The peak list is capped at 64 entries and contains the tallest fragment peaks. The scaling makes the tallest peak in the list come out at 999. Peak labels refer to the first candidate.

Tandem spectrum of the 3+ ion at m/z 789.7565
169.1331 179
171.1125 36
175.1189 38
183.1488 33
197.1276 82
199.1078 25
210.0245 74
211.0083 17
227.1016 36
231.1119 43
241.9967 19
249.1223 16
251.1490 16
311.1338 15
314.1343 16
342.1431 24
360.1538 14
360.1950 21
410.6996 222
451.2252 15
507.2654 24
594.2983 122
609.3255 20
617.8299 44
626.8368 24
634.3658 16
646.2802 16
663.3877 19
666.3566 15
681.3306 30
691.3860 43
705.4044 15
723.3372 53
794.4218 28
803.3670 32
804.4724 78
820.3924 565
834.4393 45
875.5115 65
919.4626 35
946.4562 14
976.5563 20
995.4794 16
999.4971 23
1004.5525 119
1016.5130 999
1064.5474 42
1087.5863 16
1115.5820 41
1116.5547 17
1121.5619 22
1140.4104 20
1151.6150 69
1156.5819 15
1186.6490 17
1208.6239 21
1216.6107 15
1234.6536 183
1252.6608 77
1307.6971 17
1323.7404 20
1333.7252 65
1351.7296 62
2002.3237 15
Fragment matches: y1 +R = 175.1189, y3 +GQ = 360.1950, y4 +F = 507.2654, y5 +S = 594.2983, y6 +E = 723.3372, y7 +P = 820.3924, y7++ = 410.6996, y8 +V = 919.4626, y9 +P = 1016.5130, y10 +V = 1115.5820, b2 +GL = 171.1125, b7 = 691.3860, b8 +I = 804.4724, b9 +A = 875.5115, b10 +E = 1004.5525, b11 +F = 1151.6150, b12 +T = 1252.6608, b12++ = 626.8368, b13 +V = 1351.7296, y7-NH3 = 803.3670, y8-H2O++ = 451.2252, y9-NH3 = 999.4971, b12-H2O = 1234.6536, b12-H2O++ = 617.8299, b13-H2O = 1333.7252, a7 = 663.3877, a10 = 976.5563, a13 = 1323.7404, int. VP-CO = 169.1331, int. VP = 197.1276, int. PE-CO = 199.1078, int. PE = 227.1016, int. FT-H2O = 231.1119, int. FT = 249.1223, int. LH = 251.1490, int. PES = 314.1343, int. PESFGQ = 646.2802
Best hit: GLGNVLHIAEFTVPVPESFGQR
Conf.: 0.99
Mods: none
Monoisotopic mass: 2366.2383 Da
Mass error: +4.0 ppm
Explained intensity: 85%
Bonds covered: 15 of 21
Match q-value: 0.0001
Measured neutral mass: 2366.248 Da
Residues whose order the peaks leave open: G1-L2, G3-H7, G20-Q21

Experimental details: The study covers Leishmania tarentolae and Trypanosoma cruzi cruzi. For digestion, trypsin was used. Recorded on Q Exactive.